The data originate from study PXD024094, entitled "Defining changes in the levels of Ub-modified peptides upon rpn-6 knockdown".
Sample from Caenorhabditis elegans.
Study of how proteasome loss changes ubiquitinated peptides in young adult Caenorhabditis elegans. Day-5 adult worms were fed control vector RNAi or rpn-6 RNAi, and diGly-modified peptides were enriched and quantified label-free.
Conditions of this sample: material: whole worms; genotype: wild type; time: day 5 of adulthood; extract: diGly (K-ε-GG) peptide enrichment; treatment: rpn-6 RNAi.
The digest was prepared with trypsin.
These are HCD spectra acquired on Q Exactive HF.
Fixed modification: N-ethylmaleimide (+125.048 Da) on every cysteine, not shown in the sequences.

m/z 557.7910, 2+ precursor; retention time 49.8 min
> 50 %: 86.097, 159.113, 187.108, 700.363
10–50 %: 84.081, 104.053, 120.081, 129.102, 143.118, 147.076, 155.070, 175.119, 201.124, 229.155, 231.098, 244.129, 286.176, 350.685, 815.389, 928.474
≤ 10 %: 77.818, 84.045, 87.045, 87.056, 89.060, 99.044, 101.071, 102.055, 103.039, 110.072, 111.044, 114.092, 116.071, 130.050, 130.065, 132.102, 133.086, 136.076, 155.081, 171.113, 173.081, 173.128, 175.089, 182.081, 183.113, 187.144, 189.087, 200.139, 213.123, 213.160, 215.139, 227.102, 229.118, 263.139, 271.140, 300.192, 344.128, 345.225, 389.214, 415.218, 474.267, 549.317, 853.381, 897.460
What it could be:
1) SVLDPEEGIR (confidence 99%)
PTMs: none
Formula: C47H79N13O18
Cleavages seen: 6 of 9
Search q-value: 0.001
From protein: Probable citrate synthase, mitochondrial (cts-1, P34575)
Species: Caenorhabditis elegans
Measured neutral mass: 1113.567 Da
Cleavage: one end was not made by the enzyme
Order not shown by the fragments: S1-V2, P5-E6, G8-I9
Peaks accounted for: imm(E-H2O) 84.05, imm(L/I) 86.10, imm(E) 102.06, int(GI-CO) 143.12, a2 159.11, int(GI) 171.11, y1 175.12, b2 187.11, int(LD-CO) 201.12, int(VL) 213.16, int(PE) 227.10, int(LD) 229.12, b3 300.19, y3 345.23, y6^2 350.69, b4 415.22, y4 474.27, y6 700.36, y7 815.39, y8 928.47